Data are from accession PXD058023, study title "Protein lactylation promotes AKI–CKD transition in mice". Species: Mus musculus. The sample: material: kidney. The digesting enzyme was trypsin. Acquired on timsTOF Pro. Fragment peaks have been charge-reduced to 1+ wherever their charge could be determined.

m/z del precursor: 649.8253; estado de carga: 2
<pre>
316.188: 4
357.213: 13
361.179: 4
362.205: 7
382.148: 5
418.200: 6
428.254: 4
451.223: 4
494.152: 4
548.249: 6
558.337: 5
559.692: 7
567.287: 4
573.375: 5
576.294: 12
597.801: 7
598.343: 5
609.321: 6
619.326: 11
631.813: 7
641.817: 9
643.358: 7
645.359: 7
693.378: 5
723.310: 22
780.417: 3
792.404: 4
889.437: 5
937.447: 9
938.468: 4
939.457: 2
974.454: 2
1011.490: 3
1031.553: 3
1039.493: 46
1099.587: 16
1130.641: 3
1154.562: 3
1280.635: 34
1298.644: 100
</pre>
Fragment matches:
ion	m/z
y3 +ENR	418.200
y6 +SM[Oxidation]A	723.310
y7 +K[hydroxyisobutyryl]	937.447
y9(2+) +LT	576.294
b3 +FLT	362.205
y9-H2O(2+)	567.287
b4-H2O	558.337
b5-H2O	645.359
b6-H2O	792.404
p	1298.644
Likeliest peptide: FLTK[hydroxyisobutyryl]SM[Oxidation]AENR
Confidence: 0.40
Competing matches: n/a
Measured neutral mass: 1297.636 Da